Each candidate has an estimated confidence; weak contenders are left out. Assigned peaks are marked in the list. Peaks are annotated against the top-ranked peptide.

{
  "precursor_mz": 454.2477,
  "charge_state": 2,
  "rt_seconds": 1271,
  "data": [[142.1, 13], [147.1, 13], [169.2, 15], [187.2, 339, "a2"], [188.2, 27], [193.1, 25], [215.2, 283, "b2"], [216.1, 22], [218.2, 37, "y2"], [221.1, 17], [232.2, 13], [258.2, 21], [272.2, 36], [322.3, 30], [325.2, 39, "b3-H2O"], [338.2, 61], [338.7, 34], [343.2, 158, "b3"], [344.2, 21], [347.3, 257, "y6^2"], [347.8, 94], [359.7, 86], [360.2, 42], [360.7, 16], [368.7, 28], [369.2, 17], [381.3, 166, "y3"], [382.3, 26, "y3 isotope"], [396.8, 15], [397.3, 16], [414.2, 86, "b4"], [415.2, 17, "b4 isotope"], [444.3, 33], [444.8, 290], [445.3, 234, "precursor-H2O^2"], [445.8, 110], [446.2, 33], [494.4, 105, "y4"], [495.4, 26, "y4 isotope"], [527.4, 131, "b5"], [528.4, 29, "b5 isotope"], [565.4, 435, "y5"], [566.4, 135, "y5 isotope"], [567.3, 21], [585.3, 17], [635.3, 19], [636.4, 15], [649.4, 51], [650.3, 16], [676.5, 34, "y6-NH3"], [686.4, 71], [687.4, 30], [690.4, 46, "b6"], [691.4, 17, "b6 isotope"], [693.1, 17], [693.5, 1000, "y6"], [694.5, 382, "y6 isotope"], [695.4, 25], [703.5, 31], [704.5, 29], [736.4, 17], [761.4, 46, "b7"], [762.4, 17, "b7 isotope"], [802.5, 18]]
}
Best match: DVQALYAK
Match confidence: secure, 99%
PTMs: none
Precursor mass error: -0.3 ppm
Share of listed intensity explained: 73%
Bond coverage: 6 of 7
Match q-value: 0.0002
Organism: Bifidobacterium longum
Neutral mass: 906.481 Da
Residues the ladder does not order: D1-V2

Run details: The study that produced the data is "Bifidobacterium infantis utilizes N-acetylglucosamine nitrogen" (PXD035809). Organisms in this study: Bifidobacterium longum subsp. infantis and Bifidobacterium longum subsp. infantis ATCC 15697 = JCM 1222 = DSM 20088. Sample conditions: strain: ATCC 15697 (UMA 272); material: cells; medium: modified MRS with L-cysteine 0.03% only; time: mid-exponential phase. The protease used was trypsin. Measurements were performed with Orbitrap Fusion as the instrument. Fragment tolerance: 0.5 m/z.